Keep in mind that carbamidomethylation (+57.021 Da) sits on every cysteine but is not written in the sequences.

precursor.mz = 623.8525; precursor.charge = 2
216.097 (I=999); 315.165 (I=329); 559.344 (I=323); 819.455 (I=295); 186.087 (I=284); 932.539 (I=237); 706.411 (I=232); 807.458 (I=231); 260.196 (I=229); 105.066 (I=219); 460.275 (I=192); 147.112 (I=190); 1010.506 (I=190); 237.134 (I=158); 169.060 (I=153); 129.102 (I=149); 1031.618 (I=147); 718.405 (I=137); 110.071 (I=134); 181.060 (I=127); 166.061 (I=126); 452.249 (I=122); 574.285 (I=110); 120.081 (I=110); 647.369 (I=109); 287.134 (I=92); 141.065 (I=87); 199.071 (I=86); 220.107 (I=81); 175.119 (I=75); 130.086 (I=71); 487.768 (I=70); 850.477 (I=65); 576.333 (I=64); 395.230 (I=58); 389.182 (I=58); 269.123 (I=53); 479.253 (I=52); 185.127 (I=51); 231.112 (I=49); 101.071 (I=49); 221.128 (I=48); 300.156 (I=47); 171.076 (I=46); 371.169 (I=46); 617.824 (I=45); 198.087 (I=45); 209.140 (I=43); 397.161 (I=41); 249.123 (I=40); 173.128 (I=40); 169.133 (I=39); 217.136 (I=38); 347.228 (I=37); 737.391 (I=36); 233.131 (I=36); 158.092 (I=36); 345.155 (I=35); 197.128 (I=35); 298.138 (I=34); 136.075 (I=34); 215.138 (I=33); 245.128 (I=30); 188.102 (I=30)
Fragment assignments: y1 +K (147.112), y2 +L (260.196), y3 +S (347.228), y5 +TQ (576.333), y6 +A (647.369), y7 +A (718.405), y8 +T (819.455), y9 +L (932.539), b2 +SQ (216.097), b3 +V (315.165), y1-H2O (129.102), y1-NH3 (130.086), b2-H2O (198.087), b2-NH3 (199.071), b3-NH3 (298.138), a2 (188.102), int(LT-H2O) (197.128), int(LT) (215.138), immonium Q (101.071)
Rank 1: SQVLTAATQSLK (0.99)
Theoretical neutral mass: 1245.6929 Da
Precursor mass error: -1.9 ppm
Backbone bonds with an ion: 9 of 11
From protein: RRP12-like protein (RRP12, Q5JTH9)
Organism: Homo sapiens
Order taken from the database: S1-Q2, T8-Q9

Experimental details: Sampled organism(s): Homo sapiens. Conditions of this sample: strain: K562; treatment: none (nuclear proteome); extract: nuclear extract, FASP digest; method: label-free, SAX fractionation; fraction: SAX pH 11. Method used for fragmentation: HCD.